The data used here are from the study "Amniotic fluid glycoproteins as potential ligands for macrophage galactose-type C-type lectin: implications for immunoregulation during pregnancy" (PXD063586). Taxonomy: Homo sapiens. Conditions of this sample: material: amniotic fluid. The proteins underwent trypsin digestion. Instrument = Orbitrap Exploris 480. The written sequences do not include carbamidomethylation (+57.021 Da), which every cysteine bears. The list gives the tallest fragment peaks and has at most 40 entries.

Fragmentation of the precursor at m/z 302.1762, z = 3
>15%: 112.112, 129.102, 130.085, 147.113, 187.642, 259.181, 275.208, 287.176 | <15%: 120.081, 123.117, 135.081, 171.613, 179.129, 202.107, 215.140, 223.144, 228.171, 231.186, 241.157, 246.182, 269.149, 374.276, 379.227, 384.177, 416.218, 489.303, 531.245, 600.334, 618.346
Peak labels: y1 +K = 147.11, y2 +K = 275.21, y3 +V = 374.28, y3(2+) = 187.64, y4 +D = 489.30, y5 +E = 618.35, b2 +(+26)-FL = 287.18, b3 +E = 416.22, b4 +D = 531.25, y1-H2O = 129.10, y1-NH3 = 130.09, y3-NH3(2+) = 179.13, y5-H2O = 600.33, a2 = 259.18, internal VK = 228.17, imm F = 120.08
Sequence: (+26)-FLEDVKK
Confidence: probable
Also possible: none
Error: +0.2 ppm
Matched intensity: 84%
Cleavages seen: 5 of 6
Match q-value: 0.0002
Protein match: Alpha-1-antitrypsin (SERPINA1, P01009)
Taxon: Homo sapiens
Neutral mass: 903.507 Da
Order taken from the database: F1-L2